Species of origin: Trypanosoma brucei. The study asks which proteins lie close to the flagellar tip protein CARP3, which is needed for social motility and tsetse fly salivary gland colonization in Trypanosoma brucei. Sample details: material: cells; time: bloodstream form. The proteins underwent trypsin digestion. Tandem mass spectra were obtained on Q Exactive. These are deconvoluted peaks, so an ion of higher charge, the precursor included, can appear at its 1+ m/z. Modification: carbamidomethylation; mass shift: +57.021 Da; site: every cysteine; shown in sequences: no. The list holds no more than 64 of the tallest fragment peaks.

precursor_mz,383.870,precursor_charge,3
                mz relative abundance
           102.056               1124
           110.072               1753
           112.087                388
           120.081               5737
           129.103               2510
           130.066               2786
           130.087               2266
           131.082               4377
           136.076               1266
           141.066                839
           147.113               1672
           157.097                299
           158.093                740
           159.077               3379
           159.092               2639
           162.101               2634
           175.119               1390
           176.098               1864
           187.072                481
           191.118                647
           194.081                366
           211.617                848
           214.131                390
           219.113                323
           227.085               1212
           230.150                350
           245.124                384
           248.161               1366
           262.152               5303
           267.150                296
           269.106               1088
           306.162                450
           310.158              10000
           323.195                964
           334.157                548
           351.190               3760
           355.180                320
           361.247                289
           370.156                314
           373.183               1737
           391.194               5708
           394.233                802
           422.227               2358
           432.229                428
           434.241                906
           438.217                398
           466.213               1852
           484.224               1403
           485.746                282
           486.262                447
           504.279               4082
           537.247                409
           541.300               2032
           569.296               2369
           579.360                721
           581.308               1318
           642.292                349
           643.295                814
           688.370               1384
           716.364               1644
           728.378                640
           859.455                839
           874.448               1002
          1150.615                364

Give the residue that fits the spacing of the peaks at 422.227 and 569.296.
A residue mass of 147.068, that of phenylalanine (F), matches the observed gap of 147.069.

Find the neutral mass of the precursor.
In daltons, 1148.588, from (m/z − 1.00728) × 3.

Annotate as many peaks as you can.
147.113 → y1 +K
248.161 → y2 +T
434.241 → y3 +W
581.308 → y4 +F
728.378 → y5 +F
214.131 → b2 +RG
351.190 → b3 +H
176.098 → b3++
422.227 → b4 +A
211.617 → b4++
569.296 → b5 +F
716.364 → b6 +F
129.103 → y1-H2O
130.087 → y1-NH3
230.150 → y2-H2O
323.195 → a3
394.233 → a4
541.300 → a5
688.370 → a6
110.072 → immonium H
112.087 → immonium R-NH3
120.081 → immonium F
159.092 → immonium W

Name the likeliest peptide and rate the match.
RGHAFFWTK, 99%

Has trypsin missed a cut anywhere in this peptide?
The number of missed sites is 1: after R1.

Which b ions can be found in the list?
b2, b3, b4, b5 and b6.

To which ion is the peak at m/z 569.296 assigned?
That's b5 at m/z 569.296, in other words the first 5 residues (RGHAF), charge 1+.

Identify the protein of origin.
Stress-induced protein sti1, putative (Tb05.26K5.210, Q57ZX0), residues 436 to 444.